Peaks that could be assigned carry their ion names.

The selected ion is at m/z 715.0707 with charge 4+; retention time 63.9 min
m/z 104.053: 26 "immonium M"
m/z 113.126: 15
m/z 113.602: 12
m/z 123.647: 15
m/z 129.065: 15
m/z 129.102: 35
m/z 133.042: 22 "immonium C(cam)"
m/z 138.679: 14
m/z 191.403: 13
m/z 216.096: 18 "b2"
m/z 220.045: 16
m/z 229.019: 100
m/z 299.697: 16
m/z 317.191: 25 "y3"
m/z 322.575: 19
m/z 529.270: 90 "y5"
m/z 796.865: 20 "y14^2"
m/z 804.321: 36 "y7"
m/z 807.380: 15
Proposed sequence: TNGKGISC[Carbamidomethyl]MNTTLSESPFKC[Carbamidomethyl]DPDAAR
Reliability: 60%

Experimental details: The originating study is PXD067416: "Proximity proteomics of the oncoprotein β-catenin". In terms of species, the sample is from Homo sapiens. Experimental condition: strain: HEK293T; material: cells, streptavidin pull-down of biotinylated proteins; treatment: biotin; dose: 500 µM biotin; time: 0.5 h biotin labelling; medium: DMEM with 10% fetal bovine serum. Enzyme used for proteolysis: trypsin. Instrument used: LTQ Orbitrap Velos. Fragmentation used: HCD.